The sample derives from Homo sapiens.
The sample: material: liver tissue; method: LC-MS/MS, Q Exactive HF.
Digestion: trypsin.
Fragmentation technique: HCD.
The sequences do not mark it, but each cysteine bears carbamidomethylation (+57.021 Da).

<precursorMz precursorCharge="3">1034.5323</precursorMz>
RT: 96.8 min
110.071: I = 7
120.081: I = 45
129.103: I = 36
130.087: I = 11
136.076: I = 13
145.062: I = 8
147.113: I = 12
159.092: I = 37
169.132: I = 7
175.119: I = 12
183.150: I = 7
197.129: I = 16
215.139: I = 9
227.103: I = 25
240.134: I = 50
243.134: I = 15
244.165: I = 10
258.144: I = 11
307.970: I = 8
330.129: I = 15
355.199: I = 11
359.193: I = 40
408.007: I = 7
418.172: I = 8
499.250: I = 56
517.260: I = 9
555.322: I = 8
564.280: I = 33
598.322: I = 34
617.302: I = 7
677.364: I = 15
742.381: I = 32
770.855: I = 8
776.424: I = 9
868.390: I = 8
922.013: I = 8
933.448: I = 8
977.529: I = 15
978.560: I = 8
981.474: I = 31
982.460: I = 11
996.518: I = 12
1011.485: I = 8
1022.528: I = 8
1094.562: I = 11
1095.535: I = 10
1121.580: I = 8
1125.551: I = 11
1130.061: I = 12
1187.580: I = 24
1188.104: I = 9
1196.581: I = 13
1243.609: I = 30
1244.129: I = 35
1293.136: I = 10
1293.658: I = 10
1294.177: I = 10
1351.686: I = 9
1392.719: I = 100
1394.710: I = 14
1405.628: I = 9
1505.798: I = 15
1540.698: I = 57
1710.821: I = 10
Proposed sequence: [Carbamyl]-TLTGTVIDSGDGVTHVIPVAEGYVIGSCIK
Posterior probability: 90%
Elemental formula: C135H221N35O46S | Monoisotopic mass: 3100.5751 Da | Explained intensity: 46% | Protein: Actin-related protein 3 (ACTR3, P61158) | Position in protein: 162-191 | Precursor neutral mass: 3100.575 Da
Labelled peaks: H immonium at 110.07 | y1-18 at 129.10 | y1-17 at 130.09 | Y immonium at 136.08 | b1 at 145.06 | y1 at 147.11 | PV-28 internal at 169.13 | PV internal at 197.13 | LT internal at 215.14 | b2-18 at 240.13 | b2 at 258.14 | b3 at 359.19 | IGSC internal at 418.17 | b5-18 at 499.25 | b5 at 517.26 | y5 at 564.28 | b6-18 at 598.32 | y6 at 677.36 | y7 at 776.42 | y9 at 996.52 | y10 at 1125.55 | y11 at 1196.58 | y13 at 1392.72 | y14 at 1505.80